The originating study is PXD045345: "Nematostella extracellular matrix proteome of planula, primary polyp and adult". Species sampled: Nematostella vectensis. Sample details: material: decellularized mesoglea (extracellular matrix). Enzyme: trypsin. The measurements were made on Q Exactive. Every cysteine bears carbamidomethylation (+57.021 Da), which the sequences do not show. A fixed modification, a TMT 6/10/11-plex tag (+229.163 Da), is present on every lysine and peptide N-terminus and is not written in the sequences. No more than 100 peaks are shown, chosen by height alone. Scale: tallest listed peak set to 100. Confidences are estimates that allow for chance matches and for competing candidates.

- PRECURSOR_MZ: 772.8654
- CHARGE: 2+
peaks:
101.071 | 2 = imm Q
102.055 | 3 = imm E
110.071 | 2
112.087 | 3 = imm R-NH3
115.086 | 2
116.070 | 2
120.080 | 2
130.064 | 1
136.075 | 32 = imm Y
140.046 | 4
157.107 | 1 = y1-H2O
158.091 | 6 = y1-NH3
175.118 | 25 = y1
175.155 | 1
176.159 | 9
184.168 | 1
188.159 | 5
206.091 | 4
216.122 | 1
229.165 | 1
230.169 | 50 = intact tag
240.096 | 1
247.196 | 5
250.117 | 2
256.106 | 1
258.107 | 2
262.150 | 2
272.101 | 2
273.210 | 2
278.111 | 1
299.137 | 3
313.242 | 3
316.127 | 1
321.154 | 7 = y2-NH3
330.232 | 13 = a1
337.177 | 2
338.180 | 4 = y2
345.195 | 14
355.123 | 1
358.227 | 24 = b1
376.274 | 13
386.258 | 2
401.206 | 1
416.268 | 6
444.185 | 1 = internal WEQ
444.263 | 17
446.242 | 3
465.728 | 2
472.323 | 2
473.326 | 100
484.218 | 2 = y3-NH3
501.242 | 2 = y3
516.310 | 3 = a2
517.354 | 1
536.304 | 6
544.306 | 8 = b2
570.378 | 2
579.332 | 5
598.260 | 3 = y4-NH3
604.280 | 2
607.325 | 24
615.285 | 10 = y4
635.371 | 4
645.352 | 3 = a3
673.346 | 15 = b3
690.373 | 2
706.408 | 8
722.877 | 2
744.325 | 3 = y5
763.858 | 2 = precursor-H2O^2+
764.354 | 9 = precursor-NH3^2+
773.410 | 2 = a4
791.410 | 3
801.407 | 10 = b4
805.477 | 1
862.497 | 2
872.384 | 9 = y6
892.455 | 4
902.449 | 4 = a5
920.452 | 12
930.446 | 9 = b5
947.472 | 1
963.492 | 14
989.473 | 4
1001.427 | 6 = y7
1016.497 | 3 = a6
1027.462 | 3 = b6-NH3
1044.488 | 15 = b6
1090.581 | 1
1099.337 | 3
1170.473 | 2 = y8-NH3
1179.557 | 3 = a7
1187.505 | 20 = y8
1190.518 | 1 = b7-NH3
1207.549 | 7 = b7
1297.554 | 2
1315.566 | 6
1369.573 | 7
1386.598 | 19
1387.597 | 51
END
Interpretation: QWEQENYYR
Certainty: 99%
Other candidates: none
Share of listed intensity explained: 44%; Backbone bonds with an ion: 8 of 8; Protein: DZF domain-containing protein (NEMVEDRAFT_v1g11096, A7S2H5); Residues: 77-85; Organism: Nematostella vectensis; Precursor neutral mass: 1543.716 Da; Order not fixed by the main ion series: none